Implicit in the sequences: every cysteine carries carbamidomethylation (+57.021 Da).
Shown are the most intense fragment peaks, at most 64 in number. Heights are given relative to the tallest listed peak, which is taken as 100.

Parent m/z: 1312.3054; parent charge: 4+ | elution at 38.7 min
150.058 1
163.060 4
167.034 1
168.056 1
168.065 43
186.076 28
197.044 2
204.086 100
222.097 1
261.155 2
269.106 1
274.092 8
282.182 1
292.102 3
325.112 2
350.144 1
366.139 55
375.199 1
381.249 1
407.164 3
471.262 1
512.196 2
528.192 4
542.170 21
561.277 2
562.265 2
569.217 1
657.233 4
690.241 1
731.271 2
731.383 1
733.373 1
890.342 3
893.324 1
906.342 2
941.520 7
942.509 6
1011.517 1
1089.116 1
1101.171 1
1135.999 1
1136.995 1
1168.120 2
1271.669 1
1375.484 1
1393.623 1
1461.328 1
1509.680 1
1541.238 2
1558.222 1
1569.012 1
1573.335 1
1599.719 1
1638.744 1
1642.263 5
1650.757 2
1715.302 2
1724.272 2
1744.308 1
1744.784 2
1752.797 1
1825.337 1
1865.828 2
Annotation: 261.155 y3 +GGK, 375.199 y4 +N, 561.277 y5 +W, 731.383 y7 +AV, 941.520 y9 +PI, 471.262 y9²⁺, 269.106 b2 +MH, 890.342 b7, 168.065 HexNAc-2H2O oxonium, 186.076 HexNAc-H2O oxonium, 204.086 HexNAc oxonium, 274.092 NeuAc-H2O oxonium, 292.102 NeuAc oxonium, 366.139 HexHexNAc oxonium, 512.196 HexHexNAcFuc oxonium, 528.192 Hex2HexNAc oxonium, 657.233 HexHexNAcNeuAc oxonium, 1642.263 Y1²⁺, 1715.302 Y1+Fuc²⁺, 282.182 int. PIA, 381.249 int. VPIA
Proposed peptide: MHYDQSQPPYYNVTAMNVPIAVWNGGK with an N-glycan of about 2165 Da, composition not settled, taking the precursor as the M+1 isotope peak
How sure: probable

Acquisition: The proteins were cleaved with trypsin. Ions fragmented via HCD.